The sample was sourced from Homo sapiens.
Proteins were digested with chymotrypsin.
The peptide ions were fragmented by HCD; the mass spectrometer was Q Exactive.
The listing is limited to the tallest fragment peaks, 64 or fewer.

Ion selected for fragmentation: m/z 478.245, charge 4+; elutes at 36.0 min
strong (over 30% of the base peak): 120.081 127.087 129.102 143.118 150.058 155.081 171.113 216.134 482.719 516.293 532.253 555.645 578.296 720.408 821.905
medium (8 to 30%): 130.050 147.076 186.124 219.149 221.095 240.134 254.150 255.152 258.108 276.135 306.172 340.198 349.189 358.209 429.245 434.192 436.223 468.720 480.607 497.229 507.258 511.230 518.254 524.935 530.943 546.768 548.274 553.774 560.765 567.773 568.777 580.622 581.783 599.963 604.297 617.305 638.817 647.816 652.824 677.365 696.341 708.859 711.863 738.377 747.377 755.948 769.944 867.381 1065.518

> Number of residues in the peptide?
18 residues long.

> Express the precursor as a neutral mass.
1908.951 Da, where the mass equals 4 times (m/z − 1.00728).

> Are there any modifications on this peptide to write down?
None.

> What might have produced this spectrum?
LGPPESMREHVVAASKAM (prob. 0.99)

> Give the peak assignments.
821.905 = y15^2+ | 578.296 = y6 | 171.113 = b2 | 150.058 = y1 | 143.118 = a2 | 548.274 = y15^3+ | 580.622 = y16^3+ | 677.365 = y7 | 436.223 = y4 | 617.305 = b11^2+ | 221.095 = y2 | 507.258 = y5 | 349.189 = y3 | 358.209 = internal AASK | 567.773 = b10^2+ | 708.859 = y13^2+

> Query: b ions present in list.
b2, b10 and b11.